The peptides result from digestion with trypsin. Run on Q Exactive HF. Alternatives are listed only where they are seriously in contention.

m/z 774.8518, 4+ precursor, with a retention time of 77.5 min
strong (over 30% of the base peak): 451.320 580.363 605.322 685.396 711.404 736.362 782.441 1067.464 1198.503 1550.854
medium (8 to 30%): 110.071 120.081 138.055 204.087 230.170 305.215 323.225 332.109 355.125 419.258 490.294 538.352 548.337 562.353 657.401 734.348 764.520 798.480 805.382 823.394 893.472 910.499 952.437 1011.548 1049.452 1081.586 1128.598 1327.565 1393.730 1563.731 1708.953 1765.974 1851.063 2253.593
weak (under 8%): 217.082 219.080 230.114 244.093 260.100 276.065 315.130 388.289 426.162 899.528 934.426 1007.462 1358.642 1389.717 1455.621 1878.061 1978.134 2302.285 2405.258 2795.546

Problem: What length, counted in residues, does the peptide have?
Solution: It contains 22 residues.

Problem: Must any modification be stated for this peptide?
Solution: Yes, record a TMTpro tag on the N-terminus, carbamidomethylation on C15 and a TMTpro tag on K22.

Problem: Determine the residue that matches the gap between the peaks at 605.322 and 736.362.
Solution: Gap of 131.040 observed, consistent with residue mass 131.040 for methionine (M).

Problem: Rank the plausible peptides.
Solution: {"[TMTpro]-NADMSEDMQQDAVDC[Carbamidomethyl]ATQAMEK[TMTpro]": 0.99}

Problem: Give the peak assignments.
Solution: int SE 217.082 | int MS 219.080 | int TQ 230.114 | int QD 244.093 | int DC[Carbamidomethyl] 276.065 | tag ion 305.215 | int QDA 315.130 | int SED 332.109 | b1 419.258 | y1 451.320 | b2 490.294 | y2-H2O 562.353 | y2 580.363 | b3 605.322 | y3 711.404 | b4 736.362 | y4 782.441 | b5-H2O 805.382 | b5 823.394 | y5-NH3 893.472 | y5 910.499 | b6-H2O 934.426 | b6 952.437 | y6 1011.548 | b7-H2O 1049.452 | b7 1067.464 | b8 1198.503

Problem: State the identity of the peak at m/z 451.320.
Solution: m/z 451.320 = y1; the last residue (K), charge 1+.

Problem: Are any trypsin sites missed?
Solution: Count: 0.

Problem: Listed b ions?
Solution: b1, b2, b3, b4, b5, b6, b7 and b8.

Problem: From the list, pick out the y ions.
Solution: y1, y2, y3, y4, y5 and y6.